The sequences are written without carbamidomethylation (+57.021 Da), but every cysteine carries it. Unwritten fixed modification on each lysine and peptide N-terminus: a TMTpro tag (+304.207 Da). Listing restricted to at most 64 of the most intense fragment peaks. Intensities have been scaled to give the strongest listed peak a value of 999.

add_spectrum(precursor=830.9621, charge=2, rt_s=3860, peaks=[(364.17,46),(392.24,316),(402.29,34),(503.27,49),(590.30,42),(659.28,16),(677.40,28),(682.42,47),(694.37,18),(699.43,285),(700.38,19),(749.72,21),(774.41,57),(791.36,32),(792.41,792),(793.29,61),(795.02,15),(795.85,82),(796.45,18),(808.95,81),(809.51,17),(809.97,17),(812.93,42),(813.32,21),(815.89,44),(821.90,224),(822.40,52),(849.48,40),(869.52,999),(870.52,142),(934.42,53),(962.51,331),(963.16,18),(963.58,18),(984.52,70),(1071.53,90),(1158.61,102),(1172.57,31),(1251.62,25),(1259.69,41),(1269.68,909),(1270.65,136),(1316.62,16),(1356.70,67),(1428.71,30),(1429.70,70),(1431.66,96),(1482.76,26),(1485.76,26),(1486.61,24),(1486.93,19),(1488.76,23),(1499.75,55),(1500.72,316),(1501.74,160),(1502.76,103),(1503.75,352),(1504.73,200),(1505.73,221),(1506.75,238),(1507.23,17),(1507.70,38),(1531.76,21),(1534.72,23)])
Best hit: SPTSDGLPVTGIGR [high]
Theoretical neutral mass: 1659.9116 Da | Precursor mass error: -1.2 ppm | Matched intensity: 66% | Bonds covered: 11 of 13 | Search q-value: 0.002 | Termini: one end was not made by the enzyme
Explained peaks:
402.29 → y4
503.27 → y5
699.43 → y7
869.52 → y9
984.52 → y10
1071.53 → y11
1172.57 → y12
1269.68 → y13
392.24 → b1
590.30 → b3
677.40 → b4
792.41 → b5
849.48 → b6
962.51 → b7
1158.61 → b9
1259.69 → b10
1316.62 → b11
1429.70 → b12
682.42 → y7-NH3
1251.62 → y13-H2O
774.41 → b5-H2O
364.17 → a1
934.42 → a7
821.90 → precursor-H2O(2+)
700.38 → y7+i
793.29 → b5+i
870.52 → y9+i
1270.65 → y13+i

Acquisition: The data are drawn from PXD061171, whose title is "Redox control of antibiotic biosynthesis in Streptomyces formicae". The sample derives from Streptomyces formicae. The sample: material: whole-cell biomass; medium: SFM agar; time: 5 days growth. Protein digestion was performed with trypsin. Fragmentation was carried out by CID, with Orbitrap Eclipse as the instrument. Expect fragment mass errors of up to 0.5 m/z.